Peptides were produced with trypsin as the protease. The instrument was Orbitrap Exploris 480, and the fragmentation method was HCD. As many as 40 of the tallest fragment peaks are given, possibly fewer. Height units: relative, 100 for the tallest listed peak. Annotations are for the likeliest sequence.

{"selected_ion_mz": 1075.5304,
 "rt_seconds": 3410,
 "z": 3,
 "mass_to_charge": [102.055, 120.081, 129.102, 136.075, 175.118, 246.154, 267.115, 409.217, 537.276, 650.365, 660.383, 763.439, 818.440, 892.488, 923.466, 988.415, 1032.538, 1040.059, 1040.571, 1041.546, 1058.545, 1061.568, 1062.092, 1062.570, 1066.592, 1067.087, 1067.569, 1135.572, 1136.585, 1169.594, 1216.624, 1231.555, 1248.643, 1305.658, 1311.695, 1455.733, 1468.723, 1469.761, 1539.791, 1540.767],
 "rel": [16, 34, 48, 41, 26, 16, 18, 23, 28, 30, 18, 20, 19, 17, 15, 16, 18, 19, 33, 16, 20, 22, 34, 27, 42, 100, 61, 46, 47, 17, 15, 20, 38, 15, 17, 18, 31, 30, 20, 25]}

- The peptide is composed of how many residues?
  Length: 27 residues.

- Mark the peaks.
  y9 isotope (1136.585) | y9 (1135.572) | immonium Y (136.075) | y10 (1248.643) | y12 (1468.723) | y5 (650.365) | y4 (537.276) | y18²⁺ (1062.570) | y1 (175.118) | y3 (409.217) | y13 (1539.791) | y6 (763.439) | a2 (267.115) | y7 (892.488) | y2 (246.154) | b8 (988.415) | immonium E (102.055)

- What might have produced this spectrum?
  MYSNESYLIELLTQAGYLNEEILQYAR
Estimated confidence: very high, 99%

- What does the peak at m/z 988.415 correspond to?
  Ion: b8. m/z: 988.415. Corresponds to the first 8 residues (MYSNESYL), charge 1+.

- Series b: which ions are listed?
  b8.